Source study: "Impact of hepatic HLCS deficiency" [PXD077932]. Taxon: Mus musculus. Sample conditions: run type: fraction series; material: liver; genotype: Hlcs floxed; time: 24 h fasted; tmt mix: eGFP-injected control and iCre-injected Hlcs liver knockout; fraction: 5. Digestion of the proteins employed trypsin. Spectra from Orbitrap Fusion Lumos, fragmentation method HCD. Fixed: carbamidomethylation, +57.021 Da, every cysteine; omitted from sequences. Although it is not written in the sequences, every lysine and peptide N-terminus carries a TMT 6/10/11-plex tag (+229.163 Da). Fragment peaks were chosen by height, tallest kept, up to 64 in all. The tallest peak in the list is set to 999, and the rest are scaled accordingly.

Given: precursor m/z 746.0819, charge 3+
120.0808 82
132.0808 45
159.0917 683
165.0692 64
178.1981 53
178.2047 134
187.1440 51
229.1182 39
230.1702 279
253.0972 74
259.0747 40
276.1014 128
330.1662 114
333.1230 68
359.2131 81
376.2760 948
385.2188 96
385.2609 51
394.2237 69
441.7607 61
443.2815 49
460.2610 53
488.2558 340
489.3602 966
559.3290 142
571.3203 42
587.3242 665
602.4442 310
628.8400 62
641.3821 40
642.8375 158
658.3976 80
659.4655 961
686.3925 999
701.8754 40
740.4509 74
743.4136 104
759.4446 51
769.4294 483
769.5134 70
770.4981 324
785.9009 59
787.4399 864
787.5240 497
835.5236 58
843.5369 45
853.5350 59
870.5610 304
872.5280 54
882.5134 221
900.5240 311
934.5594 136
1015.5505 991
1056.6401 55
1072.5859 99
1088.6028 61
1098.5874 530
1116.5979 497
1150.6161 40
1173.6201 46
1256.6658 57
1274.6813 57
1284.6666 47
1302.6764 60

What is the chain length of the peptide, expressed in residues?
The peptide is 15 residues long.

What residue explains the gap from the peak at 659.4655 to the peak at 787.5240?
The residue matching the gap of 128.0585 is glutamine (Q), residue mass 128.0586.

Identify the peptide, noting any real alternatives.
* EEVVTIDTWM(ox)QGLLK: near certain, 99%

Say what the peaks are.
y1 (376.2760) | y2 (489.3602) | y3 (602.4442) | y4 (659.4655) | y5 (787.5240) | y6 (934.5594) | b1 (359.2131) | b2 (488.2558) | b3 (587.3242) | b4 (686.3925) | b5 (787.4399) | b6 (900.5240) | b7 (1015.5505) | b8 (1116.5979) | b9 (1302.6764) | y5-NH3 (770.4981) | y6-CH4SO (870.5610) | y7-CH4SO (1056.6401) | b5-H2O (769.4294) | b6-H2O (882.5134) | b8-H2O (1098.5874) | b9-H2O (1284.6666) | a2 (460.2610) | a3 (559.3290) | a4 (658.3976) | a5 (759.4446) | a6 (872.5280) | a8 (1088.6028) | a9 (1274.6813) | int(EV) (229.1182) | int(M(ox)Q) (276.1014) | int(TID) (330.1662) | int(M(ox)QG) (333.1230) | Imm-W (159.0917) | intact tag (230.1702)

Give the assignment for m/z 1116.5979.
At m/z 1116.5979: b8, corresponding to the first 8 residues (EEVVTIDT), charge 1+.

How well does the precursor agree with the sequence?
The m/z should be 746.0815 in theory, so the error is +0.5 ppm.

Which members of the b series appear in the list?
b1, b2, b3, b4, b5, b6, b7, b8 and b9.

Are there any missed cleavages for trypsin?
None were missed.